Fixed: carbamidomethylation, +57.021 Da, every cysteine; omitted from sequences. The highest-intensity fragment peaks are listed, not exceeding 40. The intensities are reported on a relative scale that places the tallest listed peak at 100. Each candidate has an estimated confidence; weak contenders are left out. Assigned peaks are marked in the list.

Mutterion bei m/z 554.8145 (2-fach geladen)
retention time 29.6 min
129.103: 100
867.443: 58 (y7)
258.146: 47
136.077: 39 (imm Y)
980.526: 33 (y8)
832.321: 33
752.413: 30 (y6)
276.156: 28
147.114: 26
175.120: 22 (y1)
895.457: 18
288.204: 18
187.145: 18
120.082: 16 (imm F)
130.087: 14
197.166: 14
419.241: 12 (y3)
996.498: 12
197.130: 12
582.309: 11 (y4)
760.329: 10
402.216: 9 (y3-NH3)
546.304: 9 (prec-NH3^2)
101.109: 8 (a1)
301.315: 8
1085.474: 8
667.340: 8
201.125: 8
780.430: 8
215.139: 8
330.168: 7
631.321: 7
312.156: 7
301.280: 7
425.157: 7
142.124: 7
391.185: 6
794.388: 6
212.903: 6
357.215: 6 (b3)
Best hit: KLN[Deamidated]GLYPFR
Confidence: 99%
Could also be: -
Modified residues: deamidation on N3
Molecular formula: C53H81N13O13
Calculated mass: 1107.6077 Da
Mass error: +6.1 ppm
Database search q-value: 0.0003
From protein: Plasminogen activator inhibitor 2 (SERPINB2, P05120)
Protein's organism: Homo sapiens

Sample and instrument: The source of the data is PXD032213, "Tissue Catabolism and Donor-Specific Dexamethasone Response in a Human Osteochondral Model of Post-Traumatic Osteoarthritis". Sample source (organism): Homo sapiens. The protein sample was treated with trypsin for digestion. Acquired on Q Exactive HF-X with HCD.